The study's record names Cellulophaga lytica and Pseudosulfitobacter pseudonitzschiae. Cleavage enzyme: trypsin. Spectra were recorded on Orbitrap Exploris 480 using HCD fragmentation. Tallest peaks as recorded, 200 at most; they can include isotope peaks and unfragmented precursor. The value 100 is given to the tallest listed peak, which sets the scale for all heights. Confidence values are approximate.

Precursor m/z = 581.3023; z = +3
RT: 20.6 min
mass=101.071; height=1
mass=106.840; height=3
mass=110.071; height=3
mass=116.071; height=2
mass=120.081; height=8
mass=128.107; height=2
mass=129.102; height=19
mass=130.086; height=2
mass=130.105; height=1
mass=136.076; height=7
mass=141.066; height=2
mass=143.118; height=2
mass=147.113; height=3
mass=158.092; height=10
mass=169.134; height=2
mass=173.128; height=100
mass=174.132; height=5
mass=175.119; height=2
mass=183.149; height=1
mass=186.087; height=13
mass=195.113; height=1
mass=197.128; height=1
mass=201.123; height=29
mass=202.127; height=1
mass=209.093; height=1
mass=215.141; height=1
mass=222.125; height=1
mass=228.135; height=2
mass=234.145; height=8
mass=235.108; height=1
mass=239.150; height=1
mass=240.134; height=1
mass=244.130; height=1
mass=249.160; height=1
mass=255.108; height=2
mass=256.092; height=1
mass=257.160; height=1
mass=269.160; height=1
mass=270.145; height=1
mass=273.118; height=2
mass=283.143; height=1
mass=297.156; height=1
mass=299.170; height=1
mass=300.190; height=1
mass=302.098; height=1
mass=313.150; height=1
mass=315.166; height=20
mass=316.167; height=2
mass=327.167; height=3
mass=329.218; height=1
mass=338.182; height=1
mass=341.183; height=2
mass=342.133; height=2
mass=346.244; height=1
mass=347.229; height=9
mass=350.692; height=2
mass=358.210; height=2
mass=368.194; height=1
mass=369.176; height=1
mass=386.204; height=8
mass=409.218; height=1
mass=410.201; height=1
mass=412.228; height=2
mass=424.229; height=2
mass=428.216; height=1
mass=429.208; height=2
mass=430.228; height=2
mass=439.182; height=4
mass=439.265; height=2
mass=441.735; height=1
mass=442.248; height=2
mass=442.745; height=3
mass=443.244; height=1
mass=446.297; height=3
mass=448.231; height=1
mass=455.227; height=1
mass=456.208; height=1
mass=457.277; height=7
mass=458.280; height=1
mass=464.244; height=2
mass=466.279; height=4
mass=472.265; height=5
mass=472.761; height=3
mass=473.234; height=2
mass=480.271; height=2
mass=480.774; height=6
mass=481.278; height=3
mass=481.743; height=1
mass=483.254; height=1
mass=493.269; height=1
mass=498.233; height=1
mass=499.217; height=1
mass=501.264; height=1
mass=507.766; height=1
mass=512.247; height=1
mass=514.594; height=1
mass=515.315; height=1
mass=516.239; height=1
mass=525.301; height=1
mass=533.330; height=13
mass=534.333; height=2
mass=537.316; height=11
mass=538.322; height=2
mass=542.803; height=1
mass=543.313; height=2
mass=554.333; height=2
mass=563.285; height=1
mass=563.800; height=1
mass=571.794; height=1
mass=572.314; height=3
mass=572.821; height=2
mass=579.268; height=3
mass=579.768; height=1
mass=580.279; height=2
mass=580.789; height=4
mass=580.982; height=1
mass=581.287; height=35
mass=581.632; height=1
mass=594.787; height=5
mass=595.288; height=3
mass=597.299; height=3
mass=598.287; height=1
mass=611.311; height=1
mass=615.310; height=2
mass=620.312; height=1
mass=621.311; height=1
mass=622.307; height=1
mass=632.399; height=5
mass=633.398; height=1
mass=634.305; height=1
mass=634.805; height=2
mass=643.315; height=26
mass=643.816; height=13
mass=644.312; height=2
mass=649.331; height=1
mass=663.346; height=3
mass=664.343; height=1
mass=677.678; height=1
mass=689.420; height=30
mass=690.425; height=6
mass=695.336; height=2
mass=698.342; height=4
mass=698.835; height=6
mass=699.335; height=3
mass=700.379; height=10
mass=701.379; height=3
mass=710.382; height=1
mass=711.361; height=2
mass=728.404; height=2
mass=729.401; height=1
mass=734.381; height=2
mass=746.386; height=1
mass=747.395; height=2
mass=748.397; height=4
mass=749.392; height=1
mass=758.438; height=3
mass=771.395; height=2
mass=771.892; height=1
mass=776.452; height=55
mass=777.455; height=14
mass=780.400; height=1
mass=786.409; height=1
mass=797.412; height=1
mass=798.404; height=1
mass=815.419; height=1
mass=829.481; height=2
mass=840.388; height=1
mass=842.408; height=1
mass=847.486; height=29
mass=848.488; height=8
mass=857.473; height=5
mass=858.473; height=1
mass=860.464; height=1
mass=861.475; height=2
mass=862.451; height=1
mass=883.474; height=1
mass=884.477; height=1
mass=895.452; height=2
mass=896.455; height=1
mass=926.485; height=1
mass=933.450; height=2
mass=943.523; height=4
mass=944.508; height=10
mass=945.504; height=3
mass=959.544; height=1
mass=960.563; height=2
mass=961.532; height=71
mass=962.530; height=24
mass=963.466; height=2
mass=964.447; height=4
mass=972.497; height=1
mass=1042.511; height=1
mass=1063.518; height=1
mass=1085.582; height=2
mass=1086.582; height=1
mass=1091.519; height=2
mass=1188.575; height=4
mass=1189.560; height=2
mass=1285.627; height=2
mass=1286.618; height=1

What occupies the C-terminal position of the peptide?
It is lysine (K).

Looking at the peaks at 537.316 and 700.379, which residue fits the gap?
Spacing 163.063 -> tyrosine (Y), residue mass 163.063.

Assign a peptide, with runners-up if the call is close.
SLKQPPEDFYAYRK - 99%

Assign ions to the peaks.
immonium Q 101.071, immonium F 120.081, y1-18 129.102, y1-17 130.086, y1-18 iso1 130.105, immonium Y 136.076, y1 147.113, a2 173.128, a2 iso1 174.132, b2 201.123, b2 iso1 202.127, y4^2+ 269.160, b3 329.218, y5^2+ 350.692, y6^2+ 424.229, int PPED 439.182, b4-18 439.265, b8^2+ 448.231, b4 457.277, b4 iso1 458.280, y3 466.279, y7-17^2+ 473.234, y7^2+ 481.743, y12^3+ 514.594, y4 537.316, y4 iso1 538.322, b5 554.333, y9^2+ 594.787, y9^2+ iso1 595.288, y10-18^2+ 634.305, y10-17^2+ 634.805, y10^2+ 643.315, y10^2+ iso1 643.816, y10^2+ iso2 644.312, y11-18^2+ 698.342, y11-17^2+ 698.835, y11-17^2+ iso1 699.335, y5 700.379, y5 iso1 701.379, y12^2+ 771.395, y12^2+ iso1 771.892, b13^2+ 798.404, b8 895.452, b8 iso1 896.455, b9 1042.511, y8 1091.519, y9 1188.575, y10 1285.627
Another precursor seems to contribute: SINASGVSVISK (2+), giving y2 234.145, b3 315.166, y3 347.229, b4 386.204, y4 446.297, y5 533.330, y6 632.399, y7 689.420, y8 776.452, y9 847.486, y10 961.532